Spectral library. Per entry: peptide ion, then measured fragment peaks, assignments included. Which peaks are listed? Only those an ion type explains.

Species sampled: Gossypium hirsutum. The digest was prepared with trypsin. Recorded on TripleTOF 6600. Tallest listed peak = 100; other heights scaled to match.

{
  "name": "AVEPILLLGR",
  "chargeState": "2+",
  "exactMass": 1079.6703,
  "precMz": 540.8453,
  "peakList": {"171.115": [100.0, "b2"], "300.154": [56.5, "b3"], "345.219": [44.1, "y3"], "458.306": [30.3, "y4"], "571.387": [53.4, "y5"], "781.541": [41.9, "y7"]}
}
Match probability: 99%

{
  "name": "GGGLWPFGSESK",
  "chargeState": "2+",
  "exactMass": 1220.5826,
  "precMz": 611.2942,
  "peakList": {"159.091": [6.2, "imm. W"], "172.073": [2.2, "b3"], "234.148": [1.3, "y2"], "257.162": [17.3, "a4"], "285.157": [16.2, "b4"], "443.242": [25.6, "a5"], "469.226": [9.6, "y8++"], "471.231": [26.8, "b5"], "507.232": [1.7, "y5"], "654.314": [3.1, "y6"], "715.355": [1.9, "b7"], "733.345": [1.8, "y7-H2O"], "751.370": [100.0, "y7"], "937.446": [27.8, "y8"], "1107.563": [1.1, "y10"]}
}
Match probability: 90%